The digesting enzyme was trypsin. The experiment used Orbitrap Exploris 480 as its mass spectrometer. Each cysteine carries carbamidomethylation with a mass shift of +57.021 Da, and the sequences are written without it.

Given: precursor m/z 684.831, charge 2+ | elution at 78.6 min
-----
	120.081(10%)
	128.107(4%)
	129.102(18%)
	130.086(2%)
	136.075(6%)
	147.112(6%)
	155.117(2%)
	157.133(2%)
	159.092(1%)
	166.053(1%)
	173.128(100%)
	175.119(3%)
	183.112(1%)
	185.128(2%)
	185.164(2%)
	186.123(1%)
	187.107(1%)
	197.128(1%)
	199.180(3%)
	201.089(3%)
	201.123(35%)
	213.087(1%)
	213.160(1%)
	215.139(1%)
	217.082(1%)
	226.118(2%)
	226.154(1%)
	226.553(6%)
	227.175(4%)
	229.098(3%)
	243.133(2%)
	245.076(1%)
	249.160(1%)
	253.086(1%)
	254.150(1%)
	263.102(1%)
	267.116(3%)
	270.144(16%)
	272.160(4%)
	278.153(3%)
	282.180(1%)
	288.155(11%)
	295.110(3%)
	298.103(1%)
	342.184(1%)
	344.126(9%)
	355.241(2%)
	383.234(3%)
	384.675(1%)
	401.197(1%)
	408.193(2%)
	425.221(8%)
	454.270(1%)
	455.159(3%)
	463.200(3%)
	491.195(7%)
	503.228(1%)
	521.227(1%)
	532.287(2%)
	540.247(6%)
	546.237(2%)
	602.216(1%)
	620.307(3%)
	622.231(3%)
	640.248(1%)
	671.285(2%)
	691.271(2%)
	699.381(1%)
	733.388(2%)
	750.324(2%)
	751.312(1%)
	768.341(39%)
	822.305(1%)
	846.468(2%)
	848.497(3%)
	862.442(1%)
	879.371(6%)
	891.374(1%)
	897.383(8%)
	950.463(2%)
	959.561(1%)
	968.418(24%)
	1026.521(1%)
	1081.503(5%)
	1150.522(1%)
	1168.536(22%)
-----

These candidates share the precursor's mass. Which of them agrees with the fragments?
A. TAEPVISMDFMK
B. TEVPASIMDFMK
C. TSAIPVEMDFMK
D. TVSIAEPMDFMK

The answer is D. b and y ions matched: 5 for A, 5 for B, 5 for C and 13 for D.

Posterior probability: 0.99
What each peak is: {"120.081": "F immonium", "129.102": "y1-18", "130.086": "y1-17", "147.112": "y1", "157.133": "internal-IA-28", "173.128": "a2", "183.112": "b2-18", "185.128": "internal-IA", "187.107": "internal-VS", "201.123": "b2", "229.098": "internal-PM", "254.150": "internal-SIA-18", "263.102": "internal-DF", "270.144": "b3-18", "272.160": "internal-SIA", "278.153": "y2", "288.155": "b3", "344.126": "internal-PMD", "384.675": "y6(2+)", "408.193": "y3-17", "425.221": "y3", "454.270": "b5-18", "491.195": "internal-PMDF", "540.247": "y4", "622.231": "internal-PMDFM", "671.285": "y5", "750.324": "y6-18", "751.312": "y6-17", "768.341": "y6", "879.371": "y7-18", "897.383": "y7", "968.418": "y8", "1081.503": "y9", "1150.522": "y10-18", "1168.536": "y10"}